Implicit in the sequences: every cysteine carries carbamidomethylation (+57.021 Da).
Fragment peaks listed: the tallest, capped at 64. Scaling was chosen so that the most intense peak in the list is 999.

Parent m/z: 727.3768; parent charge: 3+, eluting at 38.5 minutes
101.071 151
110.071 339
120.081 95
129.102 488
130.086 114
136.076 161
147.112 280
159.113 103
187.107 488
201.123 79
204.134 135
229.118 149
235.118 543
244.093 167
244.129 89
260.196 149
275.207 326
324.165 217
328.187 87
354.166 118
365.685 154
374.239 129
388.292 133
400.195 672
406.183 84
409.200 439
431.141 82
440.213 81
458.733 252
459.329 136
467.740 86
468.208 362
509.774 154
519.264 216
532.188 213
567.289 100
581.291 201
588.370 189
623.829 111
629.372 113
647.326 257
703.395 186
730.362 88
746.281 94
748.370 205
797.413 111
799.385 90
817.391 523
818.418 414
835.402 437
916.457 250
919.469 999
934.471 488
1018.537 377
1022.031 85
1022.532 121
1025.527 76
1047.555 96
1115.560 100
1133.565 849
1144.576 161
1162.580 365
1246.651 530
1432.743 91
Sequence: HPGNIQTSVLDVTDDEAIKK - 99%
Monoisotopic mass: 2179.1121 Da; Mass error: -1.6 ppm; Share of listed intensity explained: 80%; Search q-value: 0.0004; Precursor neutral mass: 2179.109 Da; Order taken from the database: G3-N4
Interpreted peaks: {"919.469": "y8+", "1133.565": "y10+", "235.118": "b2+", "1246.651": "y11+", "817.391": "b8-H2O+", "187.107": "internal SV", "129.102": "y1-H2O+", "934.471": "b9+", "409.200": "b8-H2O++", "835.402": "b8+", "818.418": "y7+", "1018.537": "y9+", "1162.580": "b11+", "110.071": "immonium H", "275.207": "y2+", "147.112": "y1+", "647.326": "b6+", "458.733": "b9-H2O++", "916.457": "b9-H2O+", "324.165": "b6++", "519.264": "b5+", "748.370": "b7+", "588.370": "y5+", "703.395": "y6+", "1144.576": "b11-H2O+", "509.774": "y9++", "365.685": "b7-H2O++", "101.071": "immonium Q", "229.118": "internal LD", "459.329": "y4+", "388.292": "y3+", "1022.532": "y19++ iso1", "130.086": "y1-NH3+", "623.829": "y11++", "159.113": "internal SV-CO", "1115.560": "y10-H2O+", "567.289": "y10++", "1047.555": "b10+", "1432.743": "y13+", "730.362": "b7-H2O+", "328.187": "internal VLD", "467.740": "b9++", "1022.031": "y19++", "406.183": "b4+", "431.141": "internal DDEA", "201.123": "internal VT"}

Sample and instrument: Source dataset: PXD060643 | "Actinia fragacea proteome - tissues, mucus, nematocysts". Taxonomy: Actinia fragacea. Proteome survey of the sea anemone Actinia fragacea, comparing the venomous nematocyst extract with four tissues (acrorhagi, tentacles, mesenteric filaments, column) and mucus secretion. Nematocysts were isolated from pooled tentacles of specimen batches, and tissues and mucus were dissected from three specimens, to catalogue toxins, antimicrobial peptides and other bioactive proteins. Cleaved with trypsin. Note that the instrument was Q Exactive HF.